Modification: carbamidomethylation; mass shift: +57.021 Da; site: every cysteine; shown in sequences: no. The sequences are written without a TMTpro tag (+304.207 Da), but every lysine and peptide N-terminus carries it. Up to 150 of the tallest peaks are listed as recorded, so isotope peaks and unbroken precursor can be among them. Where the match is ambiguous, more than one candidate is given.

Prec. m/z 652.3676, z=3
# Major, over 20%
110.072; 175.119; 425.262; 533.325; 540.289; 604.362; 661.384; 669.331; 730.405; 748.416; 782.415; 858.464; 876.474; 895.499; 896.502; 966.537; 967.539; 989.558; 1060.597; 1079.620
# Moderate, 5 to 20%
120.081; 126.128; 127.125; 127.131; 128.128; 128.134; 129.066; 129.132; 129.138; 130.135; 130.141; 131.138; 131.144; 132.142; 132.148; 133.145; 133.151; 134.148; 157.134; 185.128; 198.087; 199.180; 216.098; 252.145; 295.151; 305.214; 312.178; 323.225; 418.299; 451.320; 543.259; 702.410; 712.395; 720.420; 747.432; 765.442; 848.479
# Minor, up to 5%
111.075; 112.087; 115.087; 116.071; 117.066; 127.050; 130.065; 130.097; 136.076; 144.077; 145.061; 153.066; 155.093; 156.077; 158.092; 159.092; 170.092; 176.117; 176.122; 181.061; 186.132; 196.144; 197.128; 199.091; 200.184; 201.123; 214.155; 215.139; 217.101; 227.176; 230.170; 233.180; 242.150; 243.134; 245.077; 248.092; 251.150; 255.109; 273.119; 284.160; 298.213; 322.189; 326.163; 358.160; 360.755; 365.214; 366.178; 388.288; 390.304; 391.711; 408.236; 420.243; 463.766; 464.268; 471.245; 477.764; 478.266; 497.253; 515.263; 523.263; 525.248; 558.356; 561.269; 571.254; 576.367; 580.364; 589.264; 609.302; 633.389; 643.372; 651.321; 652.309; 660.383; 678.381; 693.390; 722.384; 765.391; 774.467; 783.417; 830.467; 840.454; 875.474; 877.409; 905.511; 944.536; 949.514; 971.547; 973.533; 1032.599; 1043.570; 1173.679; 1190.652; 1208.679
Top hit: LDAGSQLALIEDLHR
Reliability: confident, 99%
Modified residues: only the fixed ones
Chemical formula: C79[13C]7H144N22[15N]2O27
Share of listed intensity explained: 83%
Protein's organism: Python bivittatus
Order not shown by the fragments: none
Fragment matches: y1 175.119 | y2 312.178 | y3 425.262 | y4 540.289 | y5 669.331 | y6 782.415 | y6++ 391.711 | y7 895.499 | y8 966.537 | y9 1079.620 | b1 418.299 | b2 533.325 | b3 604.362 | b4 661.384 | b5 748.416 | b6 876.474 | b7 989.558 | b8 1060.597 | b9 1173.679 | y1-NH3 158.092 | y2-NH3 295.151 | y3-NH3 408.236 | y4-NH3 523.263 | y5-H2O++ 326.163 | y6-NH3 765.391 | y8-NH3 949.514 | y10-NH3 1190.652 | b4-H2O 643.372 | b5-H2O 730.405 | b6-H2O 858.464 | b7-H2O 971.547 | b8-NH3 1043.570 | a1 390.304 | a3 576.367 | a4 633.389 | a5 720.420 | a6 848.479 | a8 1032.599 | int. GS-CO 117.066 | int. GS-H2O 127.050 | int. AG 129.066 | int. GS 145.061 | int. LA-CO 157.134 | int. LA 185.128 | int. SQ-H2O 198.087 | int. LI-CO 199.180 | int. QL-CO 214.155 | int. IE-CO 215.139 | int. SQ 216.098 | int. LI 227.176 | int. QL 242.150 | int. IE 243.134 | int. ED 245.077 | int. LH 251.150 | int. GSQ-H2O 255.109 | int. GSQ 273.119 | int. LAL 298.213 | int. IED 358.160 | int. DLH 366.178 | int. LIED 471.245 | immonium H 110.072 | immonium R-NH3 112.087 | cleaved tag 305.214 | reporter ion 126.128 | reporter ion 127.125 | reporter ion 127.131 | reporter ion 128.128 | reporter ion 128.134 | reporter ion 129.132 | reporter ion 129.138 | reporter ion 130.135 | reporter ion 130.141 | reporter ion 131.138 | reporter ion 131.144 | reporter ion 132.142 | reporter ion 132.148 | reporter ion 133.145 | reporter ion 133.151 | reporter ion 134.148 | immonium H 13C 111.075 | y1 13C 176.122 | int. LA 13C 186.132 | int. SQ-H2O 13C 199.091 | int. LI-CO 13C 200.184 | int. SQ 13C 217.101 | y6 13C 783.417

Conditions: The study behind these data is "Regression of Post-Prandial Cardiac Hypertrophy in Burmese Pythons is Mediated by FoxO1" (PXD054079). The biological source of the sample is Python bivittatus. Ventricle lysed in SDS buffer, reduced/alkylated, SP3 digestion with Lys-C/trypsin, TMTpro 16-plex labelling, high-pH reversed-phase fractionation into 12 fractions, nano C18 LC on Q Exactive HF-X, HCD MS2 data-dependent top-15. Cleavage enzyme: trypsin. MS used: Q Exactive HF-X. These are deconvoluted peaks, so an ion of higher charge, the precursor included, can appear at its 1+ m/z.